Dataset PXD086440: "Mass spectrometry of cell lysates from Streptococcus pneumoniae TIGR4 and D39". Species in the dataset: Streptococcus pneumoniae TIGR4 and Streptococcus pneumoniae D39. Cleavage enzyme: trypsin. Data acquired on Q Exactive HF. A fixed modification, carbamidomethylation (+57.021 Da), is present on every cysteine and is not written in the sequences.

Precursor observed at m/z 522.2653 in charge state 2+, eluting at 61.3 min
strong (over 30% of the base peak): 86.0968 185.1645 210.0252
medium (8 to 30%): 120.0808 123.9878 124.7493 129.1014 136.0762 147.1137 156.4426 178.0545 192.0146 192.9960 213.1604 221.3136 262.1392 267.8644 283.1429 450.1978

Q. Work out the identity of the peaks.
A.
ion	m/z
Imm-L/I	86.10
Imm-F	120.08
y1-18	129.10
Imm-Y	136.08
y1	147.11
a2	185.16
b2	213.16
y2	262.14
y4	450.20

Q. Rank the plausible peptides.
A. {"LVFYAGMDK": "almost certain"}

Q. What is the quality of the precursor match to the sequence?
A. Calculated m/z 522.2652 implies an error of +0.3 ppm.

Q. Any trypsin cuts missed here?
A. It has none.

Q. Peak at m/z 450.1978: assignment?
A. m/z 450.1978 is labelled y4, which refers to the last 4 residues (GMDK), charge 1+.